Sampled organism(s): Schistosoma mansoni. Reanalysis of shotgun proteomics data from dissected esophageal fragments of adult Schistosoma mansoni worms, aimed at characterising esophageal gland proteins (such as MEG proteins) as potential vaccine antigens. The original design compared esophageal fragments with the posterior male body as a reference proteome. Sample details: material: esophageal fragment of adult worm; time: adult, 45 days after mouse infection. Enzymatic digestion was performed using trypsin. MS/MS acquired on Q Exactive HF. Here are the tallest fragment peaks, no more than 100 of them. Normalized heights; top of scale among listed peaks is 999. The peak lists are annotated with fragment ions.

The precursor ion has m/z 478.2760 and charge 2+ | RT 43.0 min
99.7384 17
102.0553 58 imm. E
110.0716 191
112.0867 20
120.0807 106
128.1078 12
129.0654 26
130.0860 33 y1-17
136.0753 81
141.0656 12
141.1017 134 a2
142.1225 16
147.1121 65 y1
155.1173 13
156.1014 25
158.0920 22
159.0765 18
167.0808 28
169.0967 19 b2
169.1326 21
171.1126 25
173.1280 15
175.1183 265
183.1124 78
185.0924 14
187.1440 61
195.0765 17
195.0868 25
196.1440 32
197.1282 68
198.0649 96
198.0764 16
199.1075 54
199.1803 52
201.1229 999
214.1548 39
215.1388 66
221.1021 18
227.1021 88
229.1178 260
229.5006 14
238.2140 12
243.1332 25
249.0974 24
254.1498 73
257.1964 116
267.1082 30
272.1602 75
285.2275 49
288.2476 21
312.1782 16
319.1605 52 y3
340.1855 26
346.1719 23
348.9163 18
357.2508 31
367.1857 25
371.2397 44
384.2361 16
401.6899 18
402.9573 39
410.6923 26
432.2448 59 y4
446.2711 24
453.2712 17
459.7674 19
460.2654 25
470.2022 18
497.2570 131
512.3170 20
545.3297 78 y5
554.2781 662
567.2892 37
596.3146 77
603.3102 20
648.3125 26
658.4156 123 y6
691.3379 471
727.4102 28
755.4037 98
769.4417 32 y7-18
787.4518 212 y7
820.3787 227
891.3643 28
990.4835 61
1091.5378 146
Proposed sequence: APEILLGDK (prob. 0.90)
Elemental formula: C43H74N10O14
Calculated mass: 954.5386 Da
Error: -1.2 ppm
Intensity explained: 13%
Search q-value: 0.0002
Neutral mass: 954.537 Da
Likely interfering peptide: DLLTGLEHGGGAHR, charge 3, m/z 478.25; its peaks: y1 175.1183, b2 229.1178, y2 312.1782, y5 497.2570, y6 554.2781, y7 691.3379, y8 820.3787, y10 990.4835, y11 1091.5378